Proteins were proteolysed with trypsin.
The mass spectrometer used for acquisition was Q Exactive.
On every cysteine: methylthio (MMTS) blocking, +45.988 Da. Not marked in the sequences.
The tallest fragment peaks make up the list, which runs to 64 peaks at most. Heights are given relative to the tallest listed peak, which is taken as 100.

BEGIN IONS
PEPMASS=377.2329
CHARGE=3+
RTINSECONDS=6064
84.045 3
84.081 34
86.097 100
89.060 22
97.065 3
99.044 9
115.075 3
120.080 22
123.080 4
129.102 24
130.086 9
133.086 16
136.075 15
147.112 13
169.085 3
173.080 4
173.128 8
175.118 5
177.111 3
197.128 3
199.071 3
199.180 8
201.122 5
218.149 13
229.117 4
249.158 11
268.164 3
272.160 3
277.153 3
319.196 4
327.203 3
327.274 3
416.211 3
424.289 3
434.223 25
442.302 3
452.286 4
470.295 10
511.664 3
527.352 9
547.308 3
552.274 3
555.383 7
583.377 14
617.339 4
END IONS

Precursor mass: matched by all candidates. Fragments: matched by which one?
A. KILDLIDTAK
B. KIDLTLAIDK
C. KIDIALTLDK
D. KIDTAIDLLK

Which one? A, KILDLIDTAK. Matching b and y ions: 7 for A, 2 for B, 2 for C and 1 for D.

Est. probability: 99%
Peaks accounted for: {"immonium K-NH3": 84.081, "immonium L/I": 86.097, "y1-H2O": 129.102, "y1-NH3": 130.086, "y1": 147.112, "y2-NH3": 201.122, "y2": 218.149, "internal LD": 229.117, "y3": 319.196, "a3": 327.274, "y4-H2O": 416.211, "y4": 434.223, "a4": 442.302, "b4-H2O": 452.286, "b4": 470.295, "y5": 547.308, "a5": 555.383, "b5": 583.377}